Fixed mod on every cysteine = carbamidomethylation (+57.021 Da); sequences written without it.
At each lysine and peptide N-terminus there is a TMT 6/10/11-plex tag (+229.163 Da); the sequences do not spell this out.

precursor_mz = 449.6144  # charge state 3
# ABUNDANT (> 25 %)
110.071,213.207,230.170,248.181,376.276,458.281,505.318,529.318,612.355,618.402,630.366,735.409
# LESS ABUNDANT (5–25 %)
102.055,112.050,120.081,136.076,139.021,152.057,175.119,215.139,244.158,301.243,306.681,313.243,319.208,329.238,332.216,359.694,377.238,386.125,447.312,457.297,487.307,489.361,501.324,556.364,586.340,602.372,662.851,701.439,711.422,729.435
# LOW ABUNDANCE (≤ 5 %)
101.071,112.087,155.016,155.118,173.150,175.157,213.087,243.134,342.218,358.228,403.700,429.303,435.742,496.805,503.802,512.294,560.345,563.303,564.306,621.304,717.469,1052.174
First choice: VEATVIEK, probability 0.99
Chemical formula: C55[13C]8H109N11[15N]2O18
Monoisotopic mass: 1345.8223 Da
Error: -0.7 ppm
Explained intensity: 58%
From protein: Large ribosomal subunit protein bL21m (MRPL21, Q7Z2W9)
Position in protein: 156-163
Residues whose order the peaks leave open: none
Peak annotations: y1 (376.276), y2 (505.318), y3 (618.402), y4 (717.469), b1 (329.238), b2 (458.281), b3 (529.318), b4 (630.366), b5 (729.435), y2-H2O (487.307), y2-H2O++ (244.158), b4-H2O (612.355), b5-H2O (711.422), a1 (301.243), a3 (501.324), a4 (602.372), a5 (701.439), IE-CO internal (215.139), IE internal (243.134), imm E (102.055), tag ion (230.170)

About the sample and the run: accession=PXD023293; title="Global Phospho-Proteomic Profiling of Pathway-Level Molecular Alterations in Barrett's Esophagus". The biological material was derived from Homo sapiens. Experimental condition: material: esophageal biopsy; multiplexed: Barrett's esophagus, paired adjacent normal and non-Barrett's control biopsies. Protease for the digest: trypsin. MS/MS acquired on Q Exactive HF-X. Multiply charged fragments may be listed at their singly charged m/z, since the data were charge-deconvoluted.